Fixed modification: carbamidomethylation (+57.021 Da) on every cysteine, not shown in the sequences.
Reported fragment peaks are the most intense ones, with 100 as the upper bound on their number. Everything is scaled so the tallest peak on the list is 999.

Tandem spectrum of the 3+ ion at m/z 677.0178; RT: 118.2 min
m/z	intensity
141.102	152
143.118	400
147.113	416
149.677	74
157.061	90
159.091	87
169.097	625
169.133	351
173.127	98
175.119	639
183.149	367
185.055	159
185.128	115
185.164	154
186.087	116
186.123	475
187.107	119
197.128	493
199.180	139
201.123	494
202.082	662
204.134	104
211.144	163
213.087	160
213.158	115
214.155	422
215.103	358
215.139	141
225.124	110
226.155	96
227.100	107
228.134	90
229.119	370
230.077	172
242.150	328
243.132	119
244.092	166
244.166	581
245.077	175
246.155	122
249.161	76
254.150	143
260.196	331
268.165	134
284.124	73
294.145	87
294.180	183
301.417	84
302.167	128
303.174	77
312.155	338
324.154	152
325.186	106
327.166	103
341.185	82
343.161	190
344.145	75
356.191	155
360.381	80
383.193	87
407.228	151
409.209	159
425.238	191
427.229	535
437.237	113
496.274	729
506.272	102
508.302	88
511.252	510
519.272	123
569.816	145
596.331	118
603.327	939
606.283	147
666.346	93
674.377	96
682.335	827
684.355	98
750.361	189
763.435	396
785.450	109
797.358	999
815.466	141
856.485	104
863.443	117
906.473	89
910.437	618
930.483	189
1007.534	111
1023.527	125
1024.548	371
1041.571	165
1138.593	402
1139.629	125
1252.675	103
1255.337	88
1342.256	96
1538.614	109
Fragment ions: 175.12 y1, 213.09 b2, 228.13 internal AVG, 244.09 internal GAD, 246.16 y2, 268.17 internal PAV, 294.15 b3-H2O, 312.16 b3, 325.19 internal PAVG, 343.16 internal VGAD, 407.23 b4-H2O, 425.24 b4, 496.27 b5, 511.25 internal PAVGAD, 519.27 y4, 682.34 y5, 763.44 b8, 797.36 y6, 910.44 y7, 1023.53 y8
Match: DPVLAPAVGADLLDYCLAR
Probability correct: 99%
Modifications: only the fixed ones
Elemental formula: C90H145N23O28S
Matched intensity: 30%
Cleavages seen: 12 of 18
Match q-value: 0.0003
Protein's organism: Homo sapiens
Observed mass: 2028.032 Da
Order not shown by the fragments: D1-P2, P6-V8, G9-D11, C16-L17

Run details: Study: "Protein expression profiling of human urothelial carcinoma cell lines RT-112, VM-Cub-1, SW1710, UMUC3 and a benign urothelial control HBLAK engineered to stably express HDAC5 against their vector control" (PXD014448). Sample: Homo sapiens. The enzyme used for digestion was trypsin. The spectra come from Q Exactive, and fragmentation was by HCD.